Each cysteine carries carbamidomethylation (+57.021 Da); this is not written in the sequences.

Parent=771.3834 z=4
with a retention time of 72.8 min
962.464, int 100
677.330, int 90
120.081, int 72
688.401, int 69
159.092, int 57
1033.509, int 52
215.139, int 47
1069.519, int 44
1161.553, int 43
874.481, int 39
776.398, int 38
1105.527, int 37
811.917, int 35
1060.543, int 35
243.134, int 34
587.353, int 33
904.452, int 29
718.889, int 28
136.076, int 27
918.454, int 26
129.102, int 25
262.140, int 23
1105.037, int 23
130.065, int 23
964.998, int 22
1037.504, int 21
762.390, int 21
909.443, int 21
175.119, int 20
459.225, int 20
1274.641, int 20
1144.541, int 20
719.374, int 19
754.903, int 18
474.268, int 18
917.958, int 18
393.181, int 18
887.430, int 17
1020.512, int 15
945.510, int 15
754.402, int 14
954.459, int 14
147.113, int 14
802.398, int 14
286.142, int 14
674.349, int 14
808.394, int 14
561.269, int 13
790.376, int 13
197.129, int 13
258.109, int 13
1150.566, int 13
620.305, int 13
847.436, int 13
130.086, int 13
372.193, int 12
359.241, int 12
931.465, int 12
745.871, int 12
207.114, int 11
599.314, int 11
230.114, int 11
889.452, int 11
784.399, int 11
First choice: RLEEALALHQFQADADDVDAWTLDALR
P(correct): 0.98
Also possible: n/a
Modifications: none; Molecular formula: C135H208N38O45; Monoisotopic mass: 3081.5156 Da; Error: -3.6 ppm; Backbone bonds with an ion: 16 of 26; Neutral mass: 3081.504 Da
What each peak is:
962.464, int 100 (b17(2+))
677.330, int 90 (unassigned)
120.081, int 72 (imm(F))
688.401, int 69 (y6)
159.092, int 57 (imm(W))
1033.509, int 52 (unassigned)
215.139, int 47 (internal TL)
1069.519, int 44 (b19(2+))
1161.553, int 43 (unassigned)
874.481, int 39 (y7)
776.398, int 38 (unassigned)
1105.527, int 37 (unassigned)
811.917, int 35 (b14(2+))
1060.543, int 35 (y9)
243.134, int 34 (unassigned)
587.353, int 33 (y5)
904.452, int 29 (unassigned)
718.889, int 28 (b12(2+))
136.076, int 27 (unassigned)
918.454, int 26 (unassigned)
129.102, int 25 (unassigned)
262.140, int 23 (unassigned)
1105.037, int 23 (b20(2+))
130.065, int 23 (unassigned)
964.998, int 22 (unassigned)
1037.504, int 21 (unassigned)
762.390, int 21 (unassigned)
909.443, int 21 (unassigned)
175.119, int 20 (y1)
459.225, int 20 (unassigned)
1274.641, int 20 (y11)
1144.541, int 20 (unassigned)
719.374, int 19 (unassigned)
754.903, int 18 (b13(2+) 13C)
474.268, int 18 (y4)
917.958, int 18 (unassigned)
393.181, int 18 (unassigned)
887.430, int 17 (unassigned)
1020.512, int 15 (unassigned)
945.510, int 15 (y8)
754.402, int 14 (b13(2+))
954.459, int 14 (unassigned)
147.113, int 14 (unassigned)
802.398, int 14 (unassigned)
286.142, int 14 (internal VDA)
674.349, int 14 (unassigned)
808.394, int 14 (unassigned)
561.269, int 13 (unassigned)
790.376, int 13 (unassigned)
197.129, int 13 (internal TL-18)
258.109, int 13 (internal ADA)
1150.566, int 13 (y20(2+))
620.305, int 13 (unassigned)
847.436, int 13 (b15(2+))
130.086, int 13 (unassigned)
372.193, int 12 (unassigned)
359.241, int 12 (y3)
931.465, int 12 (unassigned)
745.871, int 12 (unassigned)
207.114, int 11 (unassigned)
599.314, int 11 (b5)
230.114, int 11 (unassigned)
889.452, int 11 (unassigned)
784.399, int 11 (unassigned)
Looks chimeric with: ELFSPYATQIQEQVGNIMDK, charge 3, m/z 771.05; its peaks: y1 147.113, b2 243.134, y2 262.140, y3 393.181, y5 620.305, y6 677.330, y7 776.398, b7 808.394, y8 904.452, b8 909.443, y10 1161.553

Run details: The sample under study is from Scophthalmus maximus. Experimental condition: material: liver lipid droplets; time: 48 hours post-injection; treatment: PBS injection (control). Peptides were produced with trypsin as the protease. Setup: Q Exactive HF, HCD.